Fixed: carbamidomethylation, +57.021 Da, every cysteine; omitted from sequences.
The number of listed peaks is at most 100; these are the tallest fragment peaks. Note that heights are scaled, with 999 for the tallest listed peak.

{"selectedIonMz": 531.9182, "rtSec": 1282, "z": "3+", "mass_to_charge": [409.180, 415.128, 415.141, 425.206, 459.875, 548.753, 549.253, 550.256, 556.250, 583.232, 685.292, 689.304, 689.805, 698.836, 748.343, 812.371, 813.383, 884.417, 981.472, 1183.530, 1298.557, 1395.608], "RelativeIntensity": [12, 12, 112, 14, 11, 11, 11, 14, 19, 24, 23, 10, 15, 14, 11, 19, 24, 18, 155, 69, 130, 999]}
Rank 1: VVPDSDPAKEMYSR (almost certain, 99%)
Calculated monoisotopic mass: 1592.7505 Da
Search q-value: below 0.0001
Neutral mass: 1592.733 Da
Stretches of unproven order: Y12-R14
Fragment annotation: 1395.608 is y12, 981.472 is y8, 1298.557 is y11, 415.141 is internal PDSD, 1183.530 is y10, 583.232 is internal PDSDPA, 813.383 is y6, 685.292 is y5, 556.250 is y4, 884.417 is y7, 689.805 is y12-H2O++ M+1, 425.206 is y3, 549.253 is y9++ M+1, 548.753 is y9++, 689.304 is y12-H2O++

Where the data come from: The digest was prepared with trypsin.